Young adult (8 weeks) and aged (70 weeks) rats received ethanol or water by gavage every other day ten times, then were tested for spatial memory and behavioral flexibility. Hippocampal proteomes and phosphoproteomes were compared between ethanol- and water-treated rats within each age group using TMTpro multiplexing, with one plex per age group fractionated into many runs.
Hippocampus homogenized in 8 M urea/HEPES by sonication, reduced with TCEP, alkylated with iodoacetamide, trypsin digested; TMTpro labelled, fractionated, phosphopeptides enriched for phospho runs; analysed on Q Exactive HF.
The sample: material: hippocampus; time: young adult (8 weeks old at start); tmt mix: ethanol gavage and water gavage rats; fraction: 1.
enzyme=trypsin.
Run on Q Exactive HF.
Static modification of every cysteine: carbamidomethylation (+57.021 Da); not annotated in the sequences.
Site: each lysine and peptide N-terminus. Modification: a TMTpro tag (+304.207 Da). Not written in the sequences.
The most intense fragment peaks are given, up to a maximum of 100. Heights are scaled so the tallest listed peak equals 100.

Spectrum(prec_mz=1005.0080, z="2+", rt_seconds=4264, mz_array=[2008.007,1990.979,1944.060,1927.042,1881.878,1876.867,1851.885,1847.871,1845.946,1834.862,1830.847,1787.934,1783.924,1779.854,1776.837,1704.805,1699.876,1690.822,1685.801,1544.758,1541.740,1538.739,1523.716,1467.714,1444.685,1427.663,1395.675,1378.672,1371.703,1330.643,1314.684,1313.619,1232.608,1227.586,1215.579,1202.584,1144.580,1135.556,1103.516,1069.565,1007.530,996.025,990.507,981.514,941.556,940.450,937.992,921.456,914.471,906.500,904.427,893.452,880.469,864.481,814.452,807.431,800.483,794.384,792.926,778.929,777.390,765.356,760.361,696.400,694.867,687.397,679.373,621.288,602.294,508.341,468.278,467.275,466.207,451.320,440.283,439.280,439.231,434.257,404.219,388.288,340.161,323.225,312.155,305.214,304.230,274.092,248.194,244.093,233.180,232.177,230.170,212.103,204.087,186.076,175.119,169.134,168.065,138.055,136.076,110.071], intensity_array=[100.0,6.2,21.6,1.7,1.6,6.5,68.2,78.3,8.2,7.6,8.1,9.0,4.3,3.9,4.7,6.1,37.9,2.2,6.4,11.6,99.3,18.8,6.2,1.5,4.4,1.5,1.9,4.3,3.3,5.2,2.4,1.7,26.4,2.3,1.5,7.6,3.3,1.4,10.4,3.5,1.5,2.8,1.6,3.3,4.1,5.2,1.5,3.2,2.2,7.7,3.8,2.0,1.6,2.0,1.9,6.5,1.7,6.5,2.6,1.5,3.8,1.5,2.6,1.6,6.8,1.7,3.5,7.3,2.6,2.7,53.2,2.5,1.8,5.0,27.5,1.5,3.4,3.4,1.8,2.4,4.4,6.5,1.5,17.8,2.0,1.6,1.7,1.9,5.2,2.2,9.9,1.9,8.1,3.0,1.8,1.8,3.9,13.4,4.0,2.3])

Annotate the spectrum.
ion	m/z
y5	621.288
y6	777.390
y7	940.450
y8	1103.516
y9	1202.584
y10	1330.643
y11	1444.685
y12	1541.740
b1	468.278
b3	679.373
b4	807.431
b5	906.500
b6	1069.565
b8^2	694.867
b10^2	792.926
b11	1699.876
b12^2	914.471
y6-NH3	760.361
y10-NH3	1313.619
y11-NH3	1427.663
y12-H2O	1523.716
b8-NH3	1371.703
a1	440.283
int. PVD	312.155
int. PNQ	340.161
int. PNQV	439.231
int. PNQVY	602.294
int. PNQVYY	765.356
imm(Y)	136.076
cleaved tag	305.214

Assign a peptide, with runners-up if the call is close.
YPNQVYYRPVDQY
Reliability: high

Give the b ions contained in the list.
b1, b3, b4, b5, b6, b8, b10, b11 and b12.

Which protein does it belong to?
Major prion protein (Prnp, P13852), residues 157 to 169.

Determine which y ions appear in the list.
y5, y6, y7, y8, y9, y10, y11 and y12.